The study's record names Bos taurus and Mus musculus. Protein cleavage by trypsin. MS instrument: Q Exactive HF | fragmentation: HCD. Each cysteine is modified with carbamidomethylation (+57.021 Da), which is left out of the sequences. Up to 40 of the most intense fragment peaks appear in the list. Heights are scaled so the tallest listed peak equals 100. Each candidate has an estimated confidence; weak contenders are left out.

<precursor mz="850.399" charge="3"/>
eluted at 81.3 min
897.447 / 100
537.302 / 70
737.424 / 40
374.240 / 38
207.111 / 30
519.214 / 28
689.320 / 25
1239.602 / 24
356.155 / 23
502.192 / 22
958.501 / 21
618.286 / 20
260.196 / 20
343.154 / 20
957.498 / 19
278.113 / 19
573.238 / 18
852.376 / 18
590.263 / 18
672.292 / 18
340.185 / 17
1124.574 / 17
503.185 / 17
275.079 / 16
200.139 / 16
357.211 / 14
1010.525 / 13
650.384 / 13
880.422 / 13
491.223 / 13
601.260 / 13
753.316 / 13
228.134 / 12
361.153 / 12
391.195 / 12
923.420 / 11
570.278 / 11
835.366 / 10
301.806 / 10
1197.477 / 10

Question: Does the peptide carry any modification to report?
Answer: No.

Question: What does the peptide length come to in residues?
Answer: Length: 23 residues.

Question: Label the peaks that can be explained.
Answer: 260.20 y2+ | 374.24 y3+ | 537.30 y4+ | 650.38 y5+ | 737.42 y6+ | 897.45 y7+ | 1010.53 y8+ | 1124.57 y9+ | 1239.60 y10+ | 590.26 b6+ | 753.32 b7+ | 852.38 b8+ | 923.42 b9+ | 1197.48 b12+ | 357.21 y3-NH3+ | 880.42 y7-NH3+ | 835.37 b8-NH3+ | 207.11 a2+ | 200.14 NI-CO internal | 228.13 NI internal | 275.08 CGG internal | 278.11 NY internal | 356.16 PSGN internal | 361.15 ICS internal | 391.20 IYN internal | 519.21 PSGNY internal | 618.29 PSGNYV internal

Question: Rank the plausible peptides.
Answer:
  YAPSGNYVACGGLDNICSIYNLK 0.99

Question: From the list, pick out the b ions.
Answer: b6, b7, b8, b9 and b12.

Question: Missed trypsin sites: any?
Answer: Count: 0.